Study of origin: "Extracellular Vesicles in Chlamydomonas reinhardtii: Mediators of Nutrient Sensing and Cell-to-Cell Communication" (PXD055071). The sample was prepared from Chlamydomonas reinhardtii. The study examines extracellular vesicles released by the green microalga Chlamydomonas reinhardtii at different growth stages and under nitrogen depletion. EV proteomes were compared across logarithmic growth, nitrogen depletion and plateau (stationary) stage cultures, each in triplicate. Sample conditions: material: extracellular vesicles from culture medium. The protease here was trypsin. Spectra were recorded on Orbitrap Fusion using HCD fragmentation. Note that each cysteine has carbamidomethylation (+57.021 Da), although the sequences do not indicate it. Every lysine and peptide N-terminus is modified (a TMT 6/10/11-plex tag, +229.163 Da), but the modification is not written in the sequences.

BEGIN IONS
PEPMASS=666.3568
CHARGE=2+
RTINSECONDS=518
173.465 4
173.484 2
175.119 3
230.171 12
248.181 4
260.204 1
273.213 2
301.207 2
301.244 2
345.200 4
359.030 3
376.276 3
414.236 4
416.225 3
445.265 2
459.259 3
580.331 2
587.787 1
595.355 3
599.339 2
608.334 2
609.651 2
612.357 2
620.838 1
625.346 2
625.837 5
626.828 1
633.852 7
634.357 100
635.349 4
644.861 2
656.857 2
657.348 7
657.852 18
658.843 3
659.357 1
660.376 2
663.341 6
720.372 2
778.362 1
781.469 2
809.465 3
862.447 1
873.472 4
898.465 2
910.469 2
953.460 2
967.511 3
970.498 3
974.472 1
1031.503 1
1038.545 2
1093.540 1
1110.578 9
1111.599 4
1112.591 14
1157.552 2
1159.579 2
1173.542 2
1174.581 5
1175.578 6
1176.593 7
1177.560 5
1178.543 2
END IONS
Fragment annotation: 376.276: y1 +K | 580.331: y3 +GM[+15.9949] | 974.472: y7 | 1031.503: y8 +G | 301.207: b1 +A | 445.265: b3 +GS | 608.334: b4 +Y | 967.511: y8-CH4SO | 273.213: a1 | 634.357: parent-CH4SO++ | 657.348: parent-H2O++ | 657.852: parent-NH3++ | 230.171: tag ion
Proposed sequence: AGSYSGGM[+15.9949]K (prob. 0.90)
Theoretical neutral mass: 1330.6957 Da
Precursor mass error: +2.5 ppm
Explained intensity: 49%
Bond coverage: 6 of 8
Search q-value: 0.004
Protein: ABC transporter domain-containing protein (CHLRE_14g613950v5, A0A2K3CXF3)
Residues: 648-656
Observed mass: 1330.699 Da